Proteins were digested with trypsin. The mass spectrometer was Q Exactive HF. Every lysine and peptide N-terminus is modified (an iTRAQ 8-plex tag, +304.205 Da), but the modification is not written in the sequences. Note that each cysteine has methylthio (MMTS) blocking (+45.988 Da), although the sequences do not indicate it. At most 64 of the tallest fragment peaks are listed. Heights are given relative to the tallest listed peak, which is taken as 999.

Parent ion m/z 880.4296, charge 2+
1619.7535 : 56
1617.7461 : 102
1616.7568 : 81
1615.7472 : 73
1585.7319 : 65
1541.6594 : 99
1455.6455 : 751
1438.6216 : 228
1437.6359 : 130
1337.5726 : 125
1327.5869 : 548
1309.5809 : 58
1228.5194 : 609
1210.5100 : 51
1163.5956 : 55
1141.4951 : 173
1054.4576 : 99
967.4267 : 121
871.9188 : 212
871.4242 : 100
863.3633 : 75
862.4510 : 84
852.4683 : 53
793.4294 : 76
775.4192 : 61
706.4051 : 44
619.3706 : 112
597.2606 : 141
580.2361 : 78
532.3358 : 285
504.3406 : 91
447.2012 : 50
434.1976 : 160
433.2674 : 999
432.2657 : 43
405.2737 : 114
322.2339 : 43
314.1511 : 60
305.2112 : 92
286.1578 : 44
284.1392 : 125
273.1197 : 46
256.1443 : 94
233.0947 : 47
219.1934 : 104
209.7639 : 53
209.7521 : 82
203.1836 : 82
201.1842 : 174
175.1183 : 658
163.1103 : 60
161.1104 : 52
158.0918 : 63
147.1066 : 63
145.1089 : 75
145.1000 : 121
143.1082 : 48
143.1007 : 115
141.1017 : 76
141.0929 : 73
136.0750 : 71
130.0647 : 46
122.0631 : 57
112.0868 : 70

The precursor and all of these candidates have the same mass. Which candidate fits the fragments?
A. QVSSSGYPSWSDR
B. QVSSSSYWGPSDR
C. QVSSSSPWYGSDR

QVSSSSPWYGSDR, labeled C.

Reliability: high, 99%
Identified fragments:
mz,ion
175.1183,y1
434.1976,y4
597.2606,y5
967.4267,y8
1054.4576,y9
1141.4951,y10
1228.5194,y11
1327.5869,y12
433.2674,b1
532.3358,b2
619.3706,b3
706.4051,b4
793.4294,b5
1163.5956,b8
1585.7319,b12
158.0918,y1-NH3
273.1197,y2-NH3
580.2361,y5-NH3
863.3633,y7-NH3
1210.5100,y11-H2O
1309.5809,y12-H2O
775.4192,b5-H2O
862.4510,b6-H2O
405.2737,a1
504.3406,a2
871.4242,precursor-H2O^2
871.9188,precursor-NH3^2
256.1443,internal-PW-CO
284.1392,internal-PW
447.2012,internal-PWY
112.0868,Imm-R-NH3
136.0750,Imm-Y
305.2112,whole tag